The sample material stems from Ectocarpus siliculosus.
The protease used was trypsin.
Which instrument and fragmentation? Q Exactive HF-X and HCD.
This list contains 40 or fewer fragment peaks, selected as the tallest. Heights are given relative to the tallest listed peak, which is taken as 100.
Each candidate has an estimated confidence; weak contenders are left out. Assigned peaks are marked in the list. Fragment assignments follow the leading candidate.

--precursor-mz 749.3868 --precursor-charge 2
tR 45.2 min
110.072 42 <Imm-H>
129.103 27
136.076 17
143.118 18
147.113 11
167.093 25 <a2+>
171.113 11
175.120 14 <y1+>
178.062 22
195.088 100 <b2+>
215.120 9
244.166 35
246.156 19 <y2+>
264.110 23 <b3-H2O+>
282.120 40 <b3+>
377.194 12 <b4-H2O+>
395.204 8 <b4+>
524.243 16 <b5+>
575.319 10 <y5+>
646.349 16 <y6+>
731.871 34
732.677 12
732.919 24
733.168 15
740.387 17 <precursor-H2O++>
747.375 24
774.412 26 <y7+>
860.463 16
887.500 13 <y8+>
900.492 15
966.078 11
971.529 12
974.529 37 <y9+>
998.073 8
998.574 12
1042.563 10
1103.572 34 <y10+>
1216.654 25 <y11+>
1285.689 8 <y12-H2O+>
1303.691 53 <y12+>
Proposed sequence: GHSLESIQASIEAR, high, 99%
Formula: C62H104N20O23
Monoisotopic mass: 1496.7583 Da
Precursor mass error: +0.5 ppm
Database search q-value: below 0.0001
Protein: Phosphoribulokinase (PRK, D8LBI0)
Residues: 248-261
Organism: Ectocarpus siliculosus
Residues the ladder does not order: G1-H2, S10-E12